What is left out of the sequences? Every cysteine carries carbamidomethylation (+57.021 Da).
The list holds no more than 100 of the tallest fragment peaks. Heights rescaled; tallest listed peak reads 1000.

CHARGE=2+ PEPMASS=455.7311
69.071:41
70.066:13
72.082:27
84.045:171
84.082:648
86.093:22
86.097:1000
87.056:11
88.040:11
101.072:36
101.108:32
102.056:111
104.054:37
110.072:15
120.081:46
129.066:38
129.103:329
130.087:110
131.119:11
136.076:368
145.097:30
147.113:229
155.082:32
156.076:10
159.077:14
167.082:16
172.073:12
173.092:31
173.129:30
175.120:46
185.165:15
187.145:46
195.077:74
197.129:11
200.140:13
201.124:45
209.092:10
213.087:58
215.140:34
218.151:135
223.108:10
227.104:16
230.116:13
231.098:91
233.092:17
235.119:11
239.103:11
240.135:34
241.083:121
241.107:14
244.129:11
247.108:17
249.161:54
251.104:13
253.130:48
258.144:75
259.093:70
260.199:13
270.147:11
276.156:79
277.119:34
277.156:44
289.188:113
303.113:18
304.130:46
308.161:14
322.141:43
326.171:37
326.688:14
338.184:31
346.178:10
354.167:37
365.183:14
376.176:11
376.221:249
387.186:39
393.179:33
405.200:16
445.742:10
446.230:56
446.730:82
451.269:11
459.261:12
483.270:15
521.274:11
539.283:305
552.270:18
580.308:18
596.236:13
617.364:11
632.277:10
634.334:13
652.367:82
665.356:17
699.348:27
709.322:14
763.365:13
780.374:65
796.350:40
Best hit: EEIYSAAK (prob. 0.99)
Matched intensity: 73%
Cleavages seen: 6 of 7
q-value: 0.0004
Taxon: Mus musculus
Neutral mass: 909.448 Da
Interpreted peaks: immonium E-H2O at 84.045, immonium K-NH3 at 84.082, immonium L/I at 86.097, immonium K at 101.108, a1 at 102.056, y1-H2O at 129.103, y1-NH3 at 130.087, immonium Y at 136.076, y1 at 147.113, internal-SA at 159.077, y2-H2O at 200.140, y2-NH3 at 201.124, y2 at 218.151, internal-YS-CO at 223.108, internal-SAA at 230.116, a2 at 231.098, internal-YS-H2O at 233.092, b2-H2O at 241.083, internal-IY-CO at 249.161, internal-YS at 251.104, b2 at 259.093, y5++ at 270.147, internal-IY at 277.156, y3 at 289.188, internal-YSA-H2O at 304.130, internal-YSA at 322.141, y6++ at 326.688, b3-H2O at 354.167, y4 at 376.221, internal-YSAA at 393.179, parent-H2O++ at 446.730, y5-H2O at 521.274, y5 at 539.283, y6 at 652.367

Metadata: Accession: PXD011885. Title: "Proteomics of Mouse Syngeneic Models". Sample: Mus musculus. Sample details: strain: F9; tumor type: teratocarcinoma; extract: membrane-enriched fraction. Proteins were digested with trypsin. The instrument was Q Exactive, and the fragmentation method was HCD.